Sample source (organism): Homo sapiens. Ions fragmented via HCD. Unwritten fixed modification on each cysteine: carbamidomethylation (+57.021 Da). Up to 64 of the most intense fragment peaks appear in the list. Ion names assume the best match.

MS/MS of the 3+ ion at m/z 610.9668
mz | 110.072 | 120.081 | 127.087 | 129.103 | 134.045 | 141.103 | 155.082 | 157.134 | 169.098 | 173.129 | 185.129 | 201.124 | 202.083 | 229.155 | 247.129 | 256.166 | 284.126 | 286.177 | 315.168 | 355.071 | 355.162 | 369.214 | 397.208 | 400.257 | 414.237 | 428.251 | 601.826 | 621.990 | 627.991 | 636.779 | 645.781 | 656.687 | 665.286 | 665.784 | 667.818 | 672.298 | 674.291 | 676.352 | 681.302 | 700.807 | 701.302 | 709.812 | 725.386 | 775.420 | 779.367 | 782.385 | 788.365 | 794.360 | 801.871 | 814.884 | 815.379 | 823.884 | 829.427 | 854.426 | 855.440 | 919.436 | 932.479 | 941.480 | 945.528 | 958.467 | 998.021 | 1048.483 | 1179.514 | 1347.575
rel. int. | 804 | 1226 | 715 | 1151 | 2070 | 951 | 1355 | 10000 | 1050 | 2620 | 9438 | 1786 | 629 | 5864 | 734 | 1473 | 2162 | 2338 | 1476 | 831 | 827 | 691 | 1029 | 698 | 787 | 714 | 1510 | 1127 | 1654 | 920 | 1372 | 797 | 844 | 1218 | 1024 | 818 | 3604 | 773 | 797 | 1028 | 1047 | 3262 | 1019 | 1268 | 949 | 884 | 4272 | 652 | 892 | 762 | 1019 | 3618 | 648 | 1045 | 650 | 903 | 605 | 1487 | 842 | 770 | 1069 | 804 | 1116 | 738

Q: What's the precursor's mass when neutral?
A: The m/z less the proton mass (1.00728), all multiplied by 3, is 1829.879 Da.

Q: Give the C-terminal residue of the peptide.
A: Leucine or isoleucine (L/I)

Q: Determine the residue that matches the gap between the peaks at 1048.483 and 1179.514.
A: It works out to 131.031, which fits methionine (M) (residue mass 131.040).

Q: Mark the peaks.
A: y_2 +PL at 229.155, y_3 +G at 286.177, y_4 +Q at 414.237, y_8 at 782.385, y_9 +H at 919.436, y_10 +E at 1048.483, y_11 +M at 1179.514, y_15^2 at 788.365, y_16^2 +A at 823.884, b_2 +AL at 185.129, b_3 +A at 256.166, b_16^2 at 801.871, y_4-17 at 397.208, y_15-18^2 at 779.367, y_16-18^2 at 814.884, y_16-17^2 at 815.379, a_2 at 157.134, int GP-28 at 127.087, int AP-28 at 141.103, int GP at 155.082, int AP at 169.098, int PAD at 284.126, int APAD at 355.162, Imm-H at 110.072

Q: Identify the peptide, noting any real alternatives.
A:
1. ALAPADLMEHHSGSQGPL [0.99]

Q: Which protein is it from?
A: Mediator of RNA polymerase II transcription subunit 1 (MED1, Q15648), residues 940 to 957.

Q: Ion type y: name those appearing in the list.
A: y2, y3, y4, y8, y9, y10, y11, y15 and y16.